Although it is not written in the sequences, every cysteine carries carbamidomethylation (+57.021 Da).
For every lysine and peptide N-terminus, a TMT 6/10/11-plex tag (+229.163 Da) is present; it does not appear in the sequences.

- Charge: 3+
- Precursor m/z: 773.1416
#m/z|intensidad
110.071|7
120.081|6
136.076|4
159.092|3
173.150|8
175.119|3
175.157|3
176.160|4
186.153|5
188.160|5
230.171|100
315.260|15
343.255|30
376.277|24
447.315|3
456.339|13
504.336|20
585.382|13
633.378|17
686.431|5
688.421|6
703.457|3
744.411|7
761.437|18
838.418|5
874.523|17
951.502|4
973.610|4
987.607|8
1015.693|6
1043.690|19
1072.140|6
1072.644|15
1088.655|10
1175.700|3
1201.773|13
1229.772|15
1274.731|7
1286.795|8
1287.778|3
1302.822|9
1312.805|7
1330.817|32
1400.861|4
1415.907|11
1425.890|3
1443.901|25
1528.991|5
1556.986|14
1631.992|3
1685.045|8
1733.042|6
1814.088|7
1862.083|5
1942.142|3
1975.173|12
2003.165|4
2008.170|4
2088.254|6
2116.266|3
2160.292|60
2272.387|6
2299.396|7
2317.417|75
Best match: LLETKWTLLQEQK
ID confidence: confident
PTMs: only the fixed ones; Chemical formula: C99[13C]12H184N21[15N]3O28; Calculated mass: 2316.4026 Da; Matched intensity: 75%; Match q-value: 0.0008; Species: Homo sapiens; Order not fixed by the main ion series: none
Fragment annotation: immonium W 159.092 | cleaved tag 230.171 | a1 315.260 | b1 343.255 | y1 376.277 | b2 456.339 | y2 504.336 | b3 585.382 | y3 633.378 | b4 686.431 | y4-NH3 744.411 | y4 761.437 | y5 874.523 | y6 987.607 | a5 1015.693 | b5 1043.690 | y7 1088.655 | a6 1201.773 | b6 1229.772 | y8 1274.731 | a7 1302.822 | b7-H2O 1312.805 | b7 1330.817 | a8 1415.907 | b8-H2O 1425.890 | b8 1443.901 | a9 1528.991 | b9 1556.986 | y9 1631.992 | b10 1685.045 | y10 1733.042 | b11 1814.088 | y11 1862.083 | b12 1942.142 | y12 1975.173 | prec 2317.417

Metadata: The sample was sourced from Homo sapiens. Recorded for this sample: strain: iPSC line with NKX2-1 GFP and SFTPC tdTomato reporters; material: iPSC-derived alveolar epithelial type 2 cells; genotype: doxycycline-inducible KRAS G12D in AAVS1; extract: whole proteome; tmt mix: doxycycline vs vehicle. The digest was prepared with trypsin. The data come from Q Exactive HF-X. Where isotope peaks gave a fragment's charge, it was converted to its singly charged m/z.